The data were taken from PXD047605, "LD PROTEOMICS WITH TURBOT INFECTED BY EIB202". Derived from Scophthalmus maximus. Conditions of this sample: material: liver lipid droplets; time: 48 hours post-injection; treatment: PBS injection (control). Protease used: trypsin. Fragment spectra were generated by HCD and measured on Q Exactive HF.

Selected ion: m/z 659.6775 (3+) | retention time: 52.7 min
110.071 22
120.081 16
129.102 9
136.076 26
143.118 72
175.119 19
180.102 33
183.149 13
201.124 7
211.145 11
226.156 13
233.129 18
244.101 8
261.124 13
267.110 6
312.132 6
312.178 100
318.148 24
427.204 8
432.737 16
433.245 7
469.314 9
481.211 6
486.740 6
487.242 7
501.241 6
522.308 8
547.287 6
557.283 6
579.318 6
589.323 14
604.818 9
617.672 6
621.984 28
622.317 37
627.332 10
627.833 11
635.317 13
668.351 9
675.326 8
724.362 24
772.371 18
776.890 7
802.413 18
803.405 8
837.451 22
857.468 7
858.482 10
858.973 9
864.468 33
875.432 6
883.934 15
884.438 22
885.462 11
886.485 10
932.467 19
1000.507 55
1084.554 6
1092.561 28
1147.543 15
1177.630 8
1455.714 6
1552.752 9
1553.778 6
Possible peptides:
#1 IPYFNIHPMPVQLN(deam)HR, probability 99%
PTMs: deamidation on N14; Elemental formula: C92H137N25O22S; Precursor error: +0.8 ppm; Intensity explained: 47%; Bond coverage: 10 of 15; Order taken from the database: F4-N5, I6-H7, P8-M9, P10-V11, Q12-L13
Peak labels:
imm(H)	110.071
imm(F)	120.081
imm(Y)	136.076
y1+	175.119
a2+	183.149
b2+	211.145
y2+	312.178
y3+	427.204
y7++	432.737
b9++	557.283
y15+++	621.984
y15+++ iso1	622.317
b5+	635.317
y5+	668.351
y13++	802.413
a7+	857.468
y7+	864.468
y14-NH3++	875.432
y14++	883.934
y14++ iso1	884.438
b7+	885.462
y15++	932.467
y9+	1092.561